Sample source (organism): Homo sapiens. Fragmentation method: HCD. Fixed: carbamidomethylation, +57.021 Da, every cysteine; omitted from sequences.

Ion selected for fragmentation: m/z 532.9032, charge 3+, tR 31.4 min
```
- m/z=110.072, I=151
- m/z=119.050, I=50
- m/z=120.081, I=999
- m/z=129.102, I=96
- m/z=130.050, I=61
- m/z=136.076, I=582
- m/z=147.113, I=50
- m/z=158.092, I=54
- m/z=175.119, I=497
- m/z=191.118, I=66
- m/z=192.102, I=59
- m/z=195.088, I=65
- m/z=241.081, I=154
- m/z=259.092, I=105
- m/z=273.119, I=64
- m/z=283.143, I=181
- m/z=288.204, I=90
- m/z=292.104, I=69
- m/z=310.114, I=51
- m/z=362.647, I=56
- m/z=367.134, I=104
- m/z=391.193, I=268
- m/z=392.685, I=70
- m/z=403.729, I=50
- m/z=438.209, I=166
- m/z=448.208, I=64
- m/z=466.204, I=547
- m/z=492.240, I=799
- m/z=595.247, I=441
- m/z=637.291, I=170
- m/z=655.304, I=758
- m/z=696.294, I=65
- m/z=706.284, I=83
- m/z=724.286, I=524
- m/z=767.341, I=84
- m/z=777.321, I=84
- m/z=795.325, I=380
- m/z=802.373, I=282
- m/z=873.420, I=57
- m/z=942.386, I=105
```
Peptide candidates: {"HGDGVEEAFYTTDR": "high"}
Chemical formula: C68H97N19O26
Explained intensity: 89%
Measured neutral mass: 1595.688 Da
Order not shown by the fragments: H1-G2, T12-D13
Annotation: 175.119 (y1), 391.193 (y3), 492.240 (y4), 655.304 (y5), 802.373 (y6), 195.088 (b2), 310.114 (b3), 367.134 (b4), 466.204 (b5), 595.247 (b6), 724.286 (b7), 362.647 (b7^2), 795.325 (b8), 942.386 (b9), 158.092 (y1-17), 273.119 (y2-17), 637.291 (y5-18), 392.685 (y6-18^2), 292.104 (b3-18), 706.284 (b7-18), 777.321 (b8-18), 438.209 (a5), 696.294 (a7), 241.081 (internal EE-18), 259.092 (internal EE), 110.072 (H immonium), 120.081 (F immonium), 136.076 (Y immonium)